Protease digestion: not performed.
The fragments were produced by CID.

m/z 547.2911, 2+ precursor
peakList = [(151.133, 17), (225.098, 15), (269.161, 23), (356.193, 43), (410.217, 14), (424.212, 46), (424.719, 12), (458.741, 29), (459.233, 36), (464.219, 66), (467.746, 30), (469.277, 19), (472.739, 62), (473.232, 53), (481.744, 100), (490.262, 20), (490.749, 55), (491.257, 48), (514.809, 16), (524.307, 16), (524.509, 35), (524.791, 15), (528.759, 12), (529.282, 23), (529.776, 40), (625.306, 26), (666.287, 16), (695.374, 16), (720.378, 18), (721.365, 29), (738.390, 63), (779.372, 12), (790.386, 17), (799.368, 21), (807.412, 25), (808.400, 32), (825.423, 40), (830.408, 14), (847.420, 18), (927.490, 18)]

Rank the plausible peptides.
{"QRNPEISHL": "very high"}

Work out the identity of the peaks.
{"481.744": "b8++", "738.390": "b6", "472.739": "b8-H2O++", "473.232": "b8-NH3++", "356.193": "y3", "825.423": "b7", "808.400": "b7-NH3", "721.365": "b6-NH3", "625.306": "b5", "807.412": "b7-H2O", "269.161": "y2", "469.277": "y4", "720.378": "b6-H2O", "695.374": "y6", "225.098": "internal-SH"}

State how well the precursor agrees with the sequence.
Theoretical m/z 547.2911; mass error 0.0 ppm.

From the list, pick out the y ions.
y2, y3, y4 and y6.

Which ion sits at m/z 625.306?
The m/z 625.306 peak is b5, meaning the first 5 residues (QRNPE), charge 1+.